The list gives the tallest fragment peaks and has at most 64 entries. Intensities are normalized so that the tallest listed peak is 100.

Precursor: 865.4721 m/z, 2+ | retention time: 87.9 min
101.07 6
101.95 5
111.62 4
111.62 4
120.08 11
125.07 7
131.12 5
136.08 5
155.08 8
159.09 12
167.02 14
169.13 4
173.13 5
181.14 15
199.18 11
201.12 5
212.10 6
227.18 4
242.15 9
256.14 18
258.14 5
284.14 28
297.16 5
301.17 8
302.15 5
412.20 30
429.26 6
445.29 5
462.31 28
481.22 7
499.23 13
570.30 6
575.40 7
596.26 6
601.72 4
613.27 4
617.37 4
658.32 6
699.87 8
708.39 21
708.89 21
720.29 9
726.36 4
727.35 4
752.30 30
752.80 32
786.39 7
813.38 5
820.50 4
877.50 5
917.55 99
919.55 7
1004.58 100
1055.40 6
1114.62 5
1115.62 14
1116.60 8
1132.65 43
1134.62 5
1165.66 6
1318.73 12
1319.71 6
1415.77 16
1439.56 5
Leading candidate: ISNPWQSPSGTLPALR[Label:13C(6)]
Match probability: 99%
Alternative assignments: -
Modifications: a heavy SILAC label on R16; Error: +2.4 ppm; Intensity explained: 66%; Bond coverage: 10 of 15; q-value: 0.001; Protein: Metaxin-1 (MTX1, Q13505); Precursor neutral mass: 1728.930 Da; Residues the ladder does not order: I1-S2, S9-T11, P13-L15
Peaks accounted for: 1004.58 y10, 917.55 y9, 1132.65 y11, 412.20 int. PWQ, 284.14 int. PW, 462.31 y4, 708.89 y13++ iso1, 708.39 y13++, 256.14 int. PW-CO, 1415.77 y13, 181.14 y1, 1115.62 y11-NH3, 499.23 int. PWQS, 159.09 imm. W, 1318.73 y12, 699.87 y13-NH3++, 575.40 y5, 101.07 imm. Q, 212.10 int. NP, 1114.62 y11-H2O, 201.12 b2, 297.16 b3-H2O, 813.38 b7, 445.29 y4-NH3, 173.13 a2, 820.50 y8, 726.36 b6

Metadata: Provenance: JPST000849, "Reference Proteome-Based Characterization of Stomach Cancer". Species of origin: Homo sapiens. The sample: strain: SNU-1; material: cells; health: stomach cancer; fraction: fraction 7. The peptides come from proteins digested with trypsin. Acquisition details: instrument Q Exactive, fragmentation HCD.